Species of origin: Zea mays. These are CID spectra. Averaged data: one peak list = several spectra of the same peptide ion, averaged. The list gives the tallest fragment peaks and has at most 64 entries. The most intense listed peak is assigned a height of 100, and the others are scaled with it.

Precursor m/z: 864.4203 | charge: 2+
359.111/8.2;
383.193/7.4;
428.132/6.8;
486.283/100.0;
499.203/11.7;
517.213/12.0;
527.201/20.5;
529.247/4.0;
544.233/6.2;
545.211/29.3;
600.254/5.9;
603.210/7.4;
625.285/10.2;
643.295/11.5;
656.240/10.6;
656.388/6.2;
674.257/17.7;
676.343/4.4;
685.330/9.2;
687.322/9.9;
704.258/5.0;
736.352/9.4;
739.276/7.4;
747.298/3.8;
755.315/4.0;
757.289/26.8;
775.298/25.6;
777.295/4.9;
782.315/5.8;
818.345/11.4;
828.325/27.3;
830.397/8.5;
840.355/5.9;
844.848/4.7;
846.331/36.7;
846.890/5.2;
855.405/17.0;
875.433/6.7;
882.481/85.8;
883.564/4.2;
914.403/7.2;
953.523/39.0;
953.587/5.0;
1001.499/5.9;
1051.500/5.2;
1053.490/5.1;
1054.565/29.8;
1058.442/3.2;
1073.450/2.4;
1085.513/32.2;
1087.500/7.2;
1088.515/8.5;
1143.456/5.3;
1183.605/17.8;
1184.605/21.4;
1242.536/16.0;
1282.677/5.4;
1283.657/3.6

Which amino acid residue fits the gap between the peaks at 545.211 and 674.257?
The match is glutamate (E): gap 129.046, residue mass 129.043.

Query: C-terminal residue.
Residue: lysine (K).

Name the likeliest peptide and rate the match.
  ADGDSVETAPEAVPIEK (99%)

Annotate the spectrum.
486.283	y4
882.481	y8
953.523	y9
846.331	b9
1054.565	y10
545.211	b6
828.325	b9-H2O
757.289	b8-H2O
775.298	b8
1184.605	y11 13C
527.201	b6-H2O
1183.605	y11
674.257	b7
855.405	prec-H2O^2
1242.536	b13
517.213	a6
818.345	a9
656.240	b7-H2O
359.111	b4
428.132	b5-H2O
656.388	y6
1282.677	y12
1143.456	b12
676.343	y13-H2O^2
747.298	a8

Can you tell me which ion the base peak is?
Assignment for m/z 486.283: y4, i.e. the last 4 residues (PIEK), charge 1+.

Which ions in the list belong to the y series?
y4, y6, y8, y9, y10, y11 and y12.